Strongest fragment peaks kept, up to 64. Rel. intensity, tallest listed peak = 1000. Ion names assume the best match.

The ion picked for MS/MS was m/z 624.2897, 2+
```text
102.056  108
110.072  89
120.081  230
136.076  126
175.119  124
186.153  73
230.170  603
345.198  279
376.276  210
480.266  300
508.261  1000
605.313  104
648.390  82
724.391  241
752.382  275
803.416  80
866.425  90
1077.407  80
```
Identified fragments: 508.261 [b_2], 230.170 [tag ion], 480.266 [a_2], 345.198 [b_1], 752.382 [b_4], 724.391 [a_4], 120.081 [immonium F], 136.076 [immonium Y], 102.056 [immonium E], 605.313 [b_3], 866.425 [b_5]
Putative peptide: (tmt)-DYPFNAEY
Chance of being right: 98%
Modifications: a TMT 6/10/11-plex tag on the N-terminus; Formula: C56[13C]4H79N10[15N]O18; Theoretical neutral mass: 1246.5709 Da; Error: -4.9 ppm; Share of listed intensity explained: 82%; Bond coverage: 5 of 7; From protein: aldose reductase (akr1b1.2, Q1JPZ2); Species: Danio rerio

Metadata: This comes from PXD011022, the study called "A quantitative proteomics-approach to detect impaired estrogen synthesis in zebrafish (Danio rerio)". The sample is from Danio rerio. Conditions of this sample: material: testis; time: 21 days exposure. The peptides result from digestion with trypsin. Acquired on Q Exactive.